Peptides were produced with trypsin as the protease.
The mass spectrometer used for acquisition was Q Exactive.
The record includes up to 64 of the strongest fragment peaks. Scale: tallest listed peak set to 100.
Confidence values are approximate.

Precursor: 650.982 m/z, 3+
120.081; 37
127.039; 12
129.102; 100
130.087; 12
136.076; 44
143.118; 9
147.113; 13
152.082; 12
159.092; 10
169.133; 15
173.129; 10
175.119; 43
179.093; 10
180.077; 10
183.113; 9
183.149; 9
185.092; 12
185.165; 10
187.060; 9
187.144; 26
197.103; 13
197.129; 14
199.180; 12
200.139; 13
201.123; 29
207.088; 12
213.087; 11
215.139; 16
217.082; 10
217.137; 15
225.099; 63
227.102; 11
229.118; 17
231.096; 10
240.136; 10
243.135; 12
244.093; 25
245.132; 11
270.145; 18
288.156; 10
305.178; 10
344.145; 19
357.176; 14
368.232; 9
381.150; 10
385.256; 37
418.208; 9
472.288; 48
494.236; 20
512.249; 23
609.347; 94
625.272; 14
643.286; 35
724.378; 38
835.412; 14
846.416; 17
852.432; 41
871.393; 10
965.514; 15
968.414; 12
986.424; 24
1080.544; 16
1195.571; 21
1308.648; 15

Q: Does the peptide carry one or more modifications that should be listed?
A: The answer is no.

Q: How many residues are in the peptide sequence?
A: It contains 17 residues.

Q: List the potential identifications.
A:
1. HSSSLMLDDIQDHSPLR - 99%

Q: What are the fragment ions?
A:
* 173.13 = internal SL-28
* 175.12 = y(1)
* 183.11 = internal SL-18
* 185.09 = internal SP
* 197.10 = a(2)
* 201.12 = internal SL
* 207.09 = b(2)-18
* 217.14 = internal LM-28
* 225.10 = b(2)
* 229.12 = internal LD
* 244.09 = internal QD
* 245.13 = internal LM
* 270.15 = internal SSL-18
* 288.16 = internal SSL
* 305.18 = y(5)^2
* 344.15 = internal LDD
* 357.18 = internal DIQ
* 368.23 = y(3)-17
* 381.15 = b(4)-18
* 385.26 = y(3)
* 418.21 = y(7)-17^2
* 472.29 = y(4)
* 494.24 = b(5)-18
* 512.25 = b(5)
* 609.35 = y(5)
* 625.27 = b(6)-18
* 643.29 = b(6)
* 724.38 = y(6)
* 835.41 = y(7)-17
* 852.43 = y(7)
* 871.39 = b(8)
* 965.51 = y(8)
* 968.41 = b(9)-18
* 986.42 = b(9)
* 1080.54 = y(9)
* 1195.57 = y(10)
* 1308.65 = y(11)

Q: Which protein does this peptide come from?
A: geranylgeranyl diphosphate synthase (AA0117_g9093, A0A4Q4N8L2, Alternaria alternata), residues 456 to 472 (other genes whose proteins hold it: 1).

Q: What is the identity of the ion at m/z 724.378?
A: At m/z 724.378 the ion is y(6), which denotes the last 6 residues (DHSPLR), charge 1+.

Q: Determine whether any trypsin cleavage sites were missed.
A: The peptide contains none.

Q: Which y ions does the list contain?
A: y1, y3, y4, y5, y6, y7, y8, y9, y10 and y11.